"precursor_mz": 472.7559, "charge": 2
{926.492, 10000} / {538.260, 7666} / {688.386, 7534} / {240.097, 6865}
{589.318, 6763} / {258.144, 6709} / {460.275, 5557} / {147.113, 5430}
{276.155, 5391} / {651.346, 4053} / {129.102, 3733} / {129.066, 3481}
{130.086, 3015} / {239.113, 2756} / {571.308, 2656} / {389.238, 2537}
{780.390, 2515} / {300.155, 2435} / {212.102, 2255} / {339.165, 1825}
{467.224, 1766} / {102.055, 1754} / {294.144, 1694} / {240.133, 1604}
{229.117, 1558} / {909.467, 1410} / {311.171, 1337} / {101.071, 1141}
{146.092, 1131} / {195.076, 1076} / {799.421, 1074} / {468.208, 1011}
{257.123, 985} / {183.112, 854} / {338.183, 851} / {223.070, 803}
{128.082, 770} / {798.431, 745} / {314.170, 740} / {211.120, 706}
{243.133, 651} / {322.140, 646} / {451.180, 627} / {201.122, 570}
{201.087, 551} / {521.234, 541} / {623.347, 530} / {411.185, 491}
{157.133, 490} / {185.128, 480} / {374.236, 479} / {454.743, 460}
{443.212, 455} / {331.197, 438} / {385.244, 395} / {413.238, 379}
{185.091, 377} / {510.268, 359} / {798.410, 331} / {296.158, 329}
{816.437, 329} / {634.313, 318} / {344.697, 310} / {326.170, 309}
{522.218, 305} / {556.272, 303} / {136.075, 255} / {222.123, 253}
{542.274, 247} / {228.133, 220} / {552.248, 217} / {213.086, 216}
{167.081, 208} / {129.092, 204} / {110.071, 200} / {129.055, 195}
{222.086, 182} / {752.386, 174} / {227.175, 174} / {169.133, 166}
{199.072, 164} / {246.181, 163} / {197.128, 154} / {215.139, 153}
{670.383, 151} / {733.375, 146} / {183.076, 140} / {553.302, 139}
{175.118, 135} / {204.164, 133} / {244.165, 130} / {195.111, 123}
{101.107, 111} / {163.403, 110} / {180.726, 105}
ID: QQVEAIEK
Chance of being right: 0.99
PTMs: none
Chemical formula: C40H69N11O15
Calculated mass: 943.4975 Da
Error: -0.2 ppm
Intensity explained: 71%
Bonds covered: 7 of 7
Fragment matches: 101.071 a1 | 101.107 immonium K | 102.055 immonium E | 129.102 y1-18 | 130.086 y1-17 | 147.113 y1 | 157.133 AI-28 internal | 183.076 EA-18 internal | 185.128 AI internal | 201.087 EA internal | 201.122 VE-28 internal | 215.139 IE-28 internal | 228.133 QV internal | 229.117 VE internal | 239.113 b2-18 | 240.097 b2-17 | 243.133 IE internal | 257.123 b2 | 258.144 y2-18 | 276.155 y2 | 296.158 EAI-18 internal | 300.155 VEA internal | 314.170 EAI internal | 338.183 b3-18 | 339.165 b3-17 | 344.697 y6(2+) | 389.238 y3 | 413.238 VEAI internal | 443.212 EAIE internal | 460.275 y4 | 467.224 b4-18 | 468.208 b4-17 | 538.260 b5-18 | 556.272 b5 | 571.308 y5-18 | 589.318 y5 | 651.346 b6-18 | 688.386 y6 | 780.390 b7-18 | 798.431 y7-18 | 799.421 y7-17 | 816.437 y7

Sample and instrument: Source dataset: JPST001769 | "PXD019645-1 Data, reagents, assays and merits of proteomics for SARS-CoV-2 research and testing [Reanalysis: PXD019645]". Digestion of the proteins employed trypsin. The instrument used was Orbitrap Fusion Lumos.